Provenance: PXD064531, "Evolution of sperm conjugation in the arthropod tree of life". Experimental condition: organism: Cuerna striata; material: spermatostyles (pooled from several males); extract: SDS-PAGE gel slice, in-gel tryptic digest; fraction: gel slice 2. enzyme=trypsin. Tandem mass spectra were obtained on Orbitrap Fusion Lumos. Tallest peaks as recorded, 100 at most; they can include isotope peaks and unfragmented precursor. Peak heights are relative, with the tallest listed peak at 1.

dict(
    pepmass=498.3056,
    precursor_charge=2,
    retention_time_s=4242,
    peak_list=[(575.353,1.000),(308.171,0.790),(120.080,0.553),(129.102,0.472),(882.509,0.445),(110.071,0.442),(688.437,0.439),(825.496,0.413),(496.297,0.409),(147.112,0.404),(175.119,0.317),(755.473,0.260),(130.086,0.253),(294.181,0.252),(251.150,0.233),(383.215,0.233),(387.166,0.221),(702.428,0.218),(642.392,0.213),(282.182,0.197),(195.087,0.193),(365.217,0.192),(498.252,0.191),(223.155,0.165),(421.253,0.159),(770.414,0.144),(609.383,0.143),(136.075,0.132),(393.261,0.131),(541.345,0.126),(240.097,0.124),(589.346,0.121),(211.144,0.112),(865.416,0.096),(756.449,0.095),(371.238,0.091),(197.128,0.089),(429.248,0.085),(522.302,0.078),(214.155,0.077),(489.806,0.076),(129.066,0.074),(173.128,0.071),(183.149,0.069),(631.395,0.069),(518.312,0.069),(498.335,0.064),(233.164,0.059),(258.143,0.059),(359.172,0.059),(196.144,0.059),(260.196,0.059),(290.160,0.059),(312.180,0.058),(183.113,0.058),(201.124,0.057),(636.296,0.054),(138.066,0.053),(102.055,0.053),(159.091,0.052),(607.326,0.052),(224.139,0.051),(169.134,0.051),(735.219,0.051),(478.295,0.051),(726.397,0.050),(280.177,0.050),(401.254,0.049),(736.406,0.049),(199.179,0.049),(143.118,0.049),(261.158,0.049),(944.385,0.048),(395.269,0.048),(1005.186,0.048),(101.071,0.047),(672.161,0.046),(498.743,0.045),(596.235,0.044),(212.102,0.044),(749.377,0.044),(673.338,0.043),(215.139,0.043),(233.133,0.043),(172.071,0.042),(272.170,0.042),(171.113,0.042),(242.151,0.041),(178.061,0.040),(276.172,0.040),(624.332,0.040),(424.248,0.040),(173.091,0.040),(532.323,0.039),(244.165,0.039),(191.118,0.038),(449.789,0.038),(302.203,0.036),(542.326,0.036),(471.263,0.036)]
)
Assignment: LGHLPLAFK 0.99
Modifications: none; Chemical formula: C49H78N12O10; Monoisotopic mass: 994.5964 Da; Precursor mass error: +0.3 ppm; Bond coverage: 8 of 8; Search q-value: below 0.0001; Residues the ladder does not order: none
Peak identities: 110.071 [Imm-H], 120.080 [Imm-F], 129.102 [y1-H2O+], 130.086 [y1-NH3+], 143.118 [a2+], 147.112 [y1+], 171.113 [b2+], 183.149 [internal-LP-CO], 195.087 [internal-GH], 211.144 [internal-LP], 223.155 [internal-HL-CO], 251.150 [internal-HL], 276.172 [y2-H2O+], 280.177 [a3+], 282.182 [internal-PLA], 290.160 [b3-H2O+], 294.181 [y2+], 308.171 [b3+], 365.217 [y3+], 393.261 [a4+], 421.253 [b4+], 429.248 [internal-PLAF], 478.295 [y4+], 518.312 [b5+], 575.353 [y5+], 631.395 [b6+], 688.437 [y6+], 702.428 [b7+], 825.496 [y7+], 882.509 [y8+]